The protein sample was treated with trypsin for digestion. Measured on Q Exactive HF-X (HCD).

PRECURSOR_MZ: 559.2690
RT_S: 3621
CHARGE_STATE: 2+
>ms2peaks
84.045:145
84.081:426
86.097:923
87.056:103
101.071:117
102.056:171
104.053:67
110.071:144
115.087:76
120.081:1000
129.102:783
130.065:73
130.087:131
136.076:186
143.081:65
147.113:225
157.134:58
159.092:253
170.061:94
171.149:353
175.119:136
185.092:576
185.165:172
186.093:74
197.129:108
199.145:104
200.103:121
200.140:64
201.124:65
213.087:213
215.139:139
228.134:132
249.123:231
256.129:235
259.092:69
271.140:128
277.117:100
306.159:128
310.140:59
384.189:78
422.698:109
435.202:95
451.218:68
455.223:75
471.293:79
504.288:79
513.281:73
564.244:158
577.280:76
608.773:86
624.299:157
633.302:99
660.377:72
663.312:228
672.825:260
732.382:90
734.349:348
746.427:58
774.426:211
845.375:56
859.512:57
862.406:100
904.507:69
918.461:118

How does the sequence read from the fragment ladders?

Neutral precursor mass: 1116.523 Da, from m/z 559.2690 at charge 2+.

y ions read from the C-terminal end; the starting point is water plus a proton (19.018):
y1 175.119: +156.101 = R
y2 306.159: +131.040 = M
y3 435.202: +129.043 = E
y4 564.244: +129.042 = E
y5 663.312: +99.068 = V
y6 734.349: +71.037 = A
y7 862.406: +128.057 = Q
Gap between the last y ion and the whole peptide (MH+): 255.12 = unidentified residues

b-ion series, N-terminus onward, starting at 1.007 (a proton):
b2 185.092: +184.085 = maybe P + S; order not shown
b3 256.129: +71.037 = A
b4 384.189: +128.060 = Q
b5 455.223: +71.034 = A

The steps fix <184.085>AQAVEEMR, where a mass stands for residues that they leave open.

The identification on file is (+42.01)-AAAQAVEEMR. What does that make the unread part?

184.085 = (+42.01)-AA (calculated 184.085)
Calculated mass 1116.523 Da; observed 1116.523 Da.

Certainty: almost certain
Peak annotations:
- b2, 185.092
- y6, 734.349
- b3, 256.129
- y5, 663.312
- immonium E, 102.056
- y4, 564.244
- immonium E-18, 84.045
- y1, 175.119
- a3, 228.134
- y2, 306.159
- int(AAQ), 271.140
- immonium Q, 101.071
- y7-18(2+), 422.698
- y7, 862.406
- y3, 435.202
- b4, 384.189
- b5, 455.223
- immonium M, 104.053
- y7-17, 845.375